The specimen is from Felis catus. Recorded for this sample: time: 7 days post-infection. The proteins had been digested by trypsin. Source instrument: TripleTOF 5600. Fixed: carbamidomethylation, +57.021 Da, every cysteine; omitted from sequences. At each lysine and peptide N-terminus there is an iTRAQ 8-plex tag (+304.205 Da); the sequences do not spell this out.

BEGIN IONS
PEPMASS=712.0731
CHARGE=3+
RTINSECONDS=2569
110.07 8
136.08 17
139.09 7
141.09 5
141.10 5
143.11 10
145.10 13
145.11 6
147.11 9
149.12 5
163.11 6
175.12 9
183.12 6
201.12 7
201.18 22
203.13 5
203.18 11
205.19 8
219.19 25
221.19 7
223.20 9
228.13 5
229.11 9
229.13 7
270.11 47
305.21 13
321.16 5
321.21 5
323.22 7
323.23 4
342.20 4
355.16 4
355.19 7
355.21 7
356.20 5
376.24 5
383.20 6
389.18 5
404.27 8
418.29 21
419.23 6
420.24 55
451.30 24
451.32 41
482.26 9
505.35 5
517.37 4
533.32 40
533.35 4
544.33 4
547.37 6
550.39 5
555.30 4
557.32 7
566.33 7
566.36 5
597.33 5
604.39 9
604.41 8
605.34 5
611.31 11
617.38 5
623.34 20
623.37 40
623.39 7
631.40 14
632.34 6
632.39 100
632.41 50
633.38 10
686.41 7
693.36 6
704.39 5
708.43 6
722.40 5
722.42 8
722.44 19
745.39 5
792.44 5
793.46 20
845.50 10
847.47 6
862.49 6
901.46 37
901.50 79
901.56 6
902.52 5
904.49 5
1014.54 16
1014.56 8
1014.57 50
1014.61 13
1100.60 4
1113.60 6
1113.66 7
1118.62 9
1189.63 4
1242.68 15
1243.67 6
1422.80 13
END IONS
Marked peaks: y1 +K at 451.32, y3 +GD at 623.37, y4 +V at 722.44, y5 +A at 793.46, y9++ at 617.38, b1 +D at 420.24, b2 +I at 533.32, b3 +V at 632.39, b6 +PGD at 901.50, b7 +I at 1014.57, b8 +V at 1113.66, b9 +E at 1242.68, y13-H2O++ at 792.44, a3 at 604.39, internal AVG at 228.13, internal PGD at 270.11, internal IVE at 342.20, internal PGDIV at 482.26, cleaved tag at 305.21
First choice: DIVPGDIVEVAVGDK, probability 0.99
Modifications: only the fixed ones; Molecular formula: C81[13C]14H160N22[15N]2O30; Monoisotopic mass: 2133.2143 Da; Matched intensity: 44%; Residues the ladder does not order: P4-D6, G13-D14